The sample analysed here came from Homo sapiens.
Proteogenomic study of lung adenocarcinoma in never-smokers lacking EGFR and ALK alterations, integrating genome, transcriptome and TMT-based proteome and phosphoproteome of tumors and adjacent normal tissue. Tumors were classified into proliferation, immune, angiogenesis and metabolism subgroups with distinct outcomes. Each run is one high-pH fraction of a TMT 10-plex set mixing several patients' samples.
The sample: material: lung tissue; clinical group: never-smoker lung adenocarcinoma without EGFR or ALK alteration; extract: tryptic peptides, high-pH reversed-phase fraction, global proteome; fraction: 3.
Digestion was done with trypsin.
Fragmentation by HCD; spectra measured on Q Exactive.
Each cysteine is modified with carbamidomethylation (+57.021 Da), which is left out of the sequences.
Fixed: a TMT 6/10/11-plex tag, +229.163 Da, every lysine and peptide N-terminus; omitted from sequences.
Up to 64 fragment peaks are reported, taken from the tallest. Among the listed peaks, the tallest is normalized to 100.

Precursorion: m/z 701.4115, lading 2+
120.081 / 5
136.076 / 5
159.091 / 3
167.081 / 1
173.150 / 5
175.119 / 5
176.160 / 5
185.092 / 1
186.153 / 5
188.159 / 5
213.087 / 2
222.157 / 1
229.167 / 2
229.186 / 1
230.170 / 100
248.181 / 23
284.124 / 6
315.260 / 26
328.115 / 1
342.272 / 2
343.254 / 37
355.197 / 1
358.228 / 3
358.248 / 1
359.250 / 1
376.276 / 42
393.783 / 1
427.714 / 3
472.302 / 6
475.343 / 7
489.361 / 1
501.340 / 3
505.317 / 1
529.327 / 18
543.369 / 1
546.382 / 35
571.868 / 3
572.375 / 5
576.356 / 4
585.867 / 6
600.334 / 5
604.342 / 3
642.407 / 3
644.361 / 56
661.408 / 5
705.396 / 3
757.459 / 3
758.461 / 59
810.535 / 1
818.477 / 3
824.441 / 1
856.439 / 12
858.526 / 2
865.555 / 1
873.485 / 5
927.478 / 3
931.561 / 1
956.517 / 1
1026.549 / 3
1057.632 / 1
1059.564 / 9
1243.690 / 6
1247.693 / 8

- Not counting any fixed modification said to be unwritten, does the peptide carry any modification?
  Nope.

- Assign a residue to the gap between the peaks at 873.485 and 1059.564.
  The two peaks differ by 186.079; this matches tryptophan (W), residue mass 186.079.

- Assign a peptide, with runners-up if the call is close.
  IWDPDAVK (confidence 99%)

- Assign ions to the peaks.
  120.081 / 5 ?
136.076 / 5 ?
159.091 / 3 immonium W
167.081 / 1 ?
173.150 / 5 ?
175.119 / 5 ?
176.160 / 5 ?
185.092 / 1 internal DP-CO
186.153 / 5 ?
188.159 / 5 ?
213.087 / 2 internal DP
222.157 / 1 ?
229.167 / 2 ?
229.186 / 1 ?
230.170 / 100 tag ion
248.181 / 23 ?
284.124 / 6 internal PDA
315.260 / 26 a1
328.115 / 1 internal DPD
342.272 / 2 ?
343.254 / 37 b1
355.197 / 1 ?
358.228 / 3 ?
358.248 / 1 ?
359.250 / 1 y1-NH3
376.276 / 42 y1
393.783 / 1 ?
427.714 / 3 ?
472.302 / 6 ?
475.343 / 7 y2
489.361 / 1 ?
501.340 / 3 a2
505.317 / 1 ?
529.327 / 18 ?
543.369 / 1 ?
546.382 / 35 y3
571.868 / 3 ?
572.375 / 5 ?
576.356 / 4 ?
585.867 / 6 ?
600.334 / 5 ?
604.342 / 3 ?
642.407 / 3 ?
644.361 / 56 b3
661.408 / 5 y4
705.396 / 3 ?
757.459 / 3 ?
758.461 / 59 y5
810.535 / 1 ?
818.477 / 3 ?
824.441 / 1 ?
856.439 / 12 b5
858.526 / 2 ?
865.555 / 1 ?
873.485 / 5 y6
927.478 / 3 b6
931.561 / 1 ?
956.517 / 1 ?
1026.549 / 3 b7
1057.632 / 1 ?
1059.564 / 9 y7
1243.690 / 6 ?
1247.693 / 8 ?

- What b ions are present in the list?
  b1, b3, b5, b6 and b7.

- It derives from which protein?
  Dihydropyrimidinase-related protein 3 (DPYSL3, Q14195), residues 411 to 418.